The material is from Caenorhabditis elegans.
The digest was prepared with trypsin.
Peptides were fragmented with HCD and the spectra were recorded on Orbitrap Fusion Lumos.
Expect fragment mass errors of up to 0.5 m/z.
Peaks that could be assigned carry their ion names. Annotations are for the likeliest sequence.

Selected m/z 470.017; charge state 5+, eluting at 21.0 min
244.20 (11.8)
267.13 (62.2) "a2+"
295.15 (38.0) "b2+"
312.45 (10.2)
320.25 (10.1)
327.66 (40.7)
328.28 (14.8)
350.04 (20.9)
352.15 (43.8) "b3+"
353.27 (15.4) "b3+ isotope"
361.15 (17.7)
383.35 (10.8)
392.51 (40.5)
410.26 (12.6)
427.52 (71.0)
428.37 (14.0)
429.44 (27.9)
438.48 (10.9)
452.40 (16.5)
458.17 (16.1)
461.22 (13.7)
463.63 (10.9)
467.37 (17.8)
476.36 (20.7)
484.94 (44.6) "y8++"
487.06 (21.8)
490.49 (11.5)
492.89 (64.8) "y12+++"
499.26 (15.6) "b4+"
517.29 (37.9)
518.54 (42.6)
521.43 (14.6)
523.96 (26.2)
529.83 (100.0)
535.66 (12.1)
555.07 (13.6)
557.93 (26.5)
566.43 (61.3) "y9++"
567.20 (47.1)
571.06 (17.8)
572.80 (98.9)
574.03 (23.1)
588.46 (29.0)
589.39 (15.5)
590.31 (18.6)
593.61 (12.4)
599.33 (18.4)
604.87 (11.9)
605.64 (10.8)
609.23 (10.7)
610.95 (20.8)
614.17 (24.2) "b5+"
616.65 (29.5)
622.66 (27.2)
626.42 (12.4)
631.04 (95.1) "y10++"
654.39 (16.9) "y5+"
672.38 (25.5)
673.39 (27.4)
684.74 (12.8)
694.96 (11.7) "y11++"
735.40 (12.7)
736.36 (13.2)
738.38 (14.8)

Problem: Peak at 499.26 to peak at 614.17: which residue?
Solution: The peaks are 114.91 apart, matching aspartate (D) with residue mass 115.03.

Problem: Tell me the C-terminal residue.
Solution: Arginine, written R.

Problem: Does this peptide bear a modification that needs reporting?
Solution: No, nothing to report.

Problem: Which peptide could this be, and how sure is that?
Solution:
1. FFGFDQESKEYNAEAHRDR (confidence 99%)

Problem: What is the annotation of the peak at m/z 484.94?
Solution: m/z 484.94, ion y8++, the last 8 residues (NAEAHRDR), charge 2+.

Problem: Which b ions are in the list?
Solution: b2, b3, b4 and b5.

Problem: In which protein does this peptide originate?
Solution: Large ribosomal subunit protein uL18 (rpl-5, P49405), residues 179 to 197.